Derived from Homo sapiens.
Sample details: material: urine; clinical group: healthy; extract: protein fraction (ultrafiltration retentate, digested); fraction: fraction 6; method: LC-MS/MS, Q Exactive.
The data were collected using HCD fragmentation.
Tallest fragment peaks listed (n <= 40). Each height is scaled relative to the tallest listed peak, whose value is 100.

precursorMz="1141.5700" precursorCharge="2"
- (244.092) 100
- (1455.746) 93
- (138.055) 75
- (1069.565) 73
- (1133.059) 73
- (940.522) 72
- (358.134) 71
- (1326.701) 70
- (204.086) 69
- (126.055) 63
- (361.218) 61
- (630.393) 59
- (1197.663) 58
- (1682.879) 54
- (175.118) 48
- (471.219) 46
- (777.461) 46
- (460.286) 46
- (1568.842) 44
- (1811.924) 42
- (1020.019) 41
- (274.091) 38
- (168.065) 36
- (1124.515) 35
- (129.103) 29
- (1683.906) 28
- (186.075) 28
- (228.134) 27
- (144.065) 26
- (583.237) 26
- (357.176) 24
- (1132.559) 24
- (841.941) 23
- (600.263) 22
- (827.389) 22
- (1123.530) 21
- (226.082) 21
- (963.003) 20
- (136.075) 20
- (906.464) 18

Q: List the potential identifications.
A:
  NENLENLEEKEYFGIVSVR [99%]

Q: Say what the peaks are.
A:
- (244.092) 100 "b2"
- (1455.746) 93 "y12"
- (138.055) 75 "n/a"
- (1069.565) 73 "y9"
- (1133.059) 73 "prec-NH3++"
- (940.522) 72 "y8"
- (358.134) 71 "b3"
- (1326.701) 70 "y11"
- (204.086) 69 "n/a"
- (126.055) 63 "n/a"
- (361.218) 61 "y3"
- (630.393) 59 "y6"
- (1197.663) 58 "y10"
- (1682.879) 54 "y14"
- (175.118) 48 "y1"
- (471.219) 46 "b4"
- (777.461) 46 "y7"
- (460.286) 46 "y4"
- (1568.842) 44 "y13"
- (1811.924) 42 "y15"
- (1020.019) 41 "y17++"
- (274.091) 38 "n/a"
- (168.065) 36 "n/a"
- (1124.515) 35 "n/a"
- (129.103) 29 "n/a"
- (1683.906) 28 "n/a"
- (186.075) 28 "n/a"
- (228.134) 27 "int NL"
- (144.065) 26 "n/a"
- (583.237) 26 "b5-NH3"
- (357.176) 24 "int ENL"
- (1132.559) 24 "prec-H2O++"
- (841.941) 23 "y14++"
- (600.263) 22 "b5"
- (827.389) 22 "b7"
- (1123.530) 21 "n/a"
- (226.082) 21 "b2-H2O"
- (963.003) 20 "y16++"
- (136.075) 20 "immonium Y"
- (906.464) 18 "y15++"

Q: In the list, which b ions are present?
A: b2, b3, b4, b5 and b7.

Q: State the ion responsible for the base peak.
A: Peak at m/z 244.092, assigned b2: the first 2 residues (NE), charge 1+.

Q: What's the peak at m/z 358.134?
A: The peak at m/z 358.134 is b3: the first 3 residues (NEN), charge 1+.

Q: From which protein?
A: Glycoprotein integral membrane protein 1 (GINM1, Q9NU53), residues 95 to 113.